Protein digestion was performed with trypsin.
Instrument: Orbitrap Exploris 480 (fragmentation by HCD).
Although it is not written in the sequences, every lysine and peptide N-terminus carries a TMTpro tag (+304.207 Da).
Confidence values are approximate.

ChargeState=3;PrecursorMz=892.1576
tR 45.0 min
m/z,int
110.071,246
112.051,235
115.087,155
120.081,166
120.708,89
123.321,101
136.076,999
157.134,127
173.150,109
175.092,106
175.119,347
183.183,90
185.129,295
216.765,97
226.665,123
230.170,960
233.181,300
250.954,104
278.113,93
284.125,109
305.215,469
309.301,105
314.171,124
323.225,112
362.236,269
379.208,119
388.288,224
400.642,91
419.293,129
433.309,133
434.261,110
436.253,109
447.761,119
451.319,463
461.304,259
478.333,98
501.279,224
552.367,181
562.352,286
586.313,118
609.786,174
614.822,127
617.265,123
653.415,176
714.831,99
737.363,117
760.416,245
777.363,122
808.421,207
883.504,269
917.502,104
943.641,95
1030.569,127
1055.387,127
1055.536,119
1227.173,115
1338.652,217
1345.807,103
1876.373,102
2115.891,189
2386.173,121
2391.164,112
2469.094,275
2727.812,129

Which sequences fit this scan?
{"GVTMDVGM(+15.99)TKFETTTK": "98%"}

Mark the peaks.
imm(F) (120.08), tag ion (305.22), b1 (362.24), a2 (433.31), y1 (451.32), b2 (461.30), y2 (552.37), b3 (562.35), y3 (653.42), b5 (808.42), y5 (883.50), y6 (1030.57)

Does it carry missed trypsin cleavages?
The sequence shows 1: after K10.

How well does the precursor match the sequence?
The calculated value is m/z 892.1586, and the resulting error is -1.1 ppm.

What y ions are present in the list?
y1, y2, y3, y5 and y6.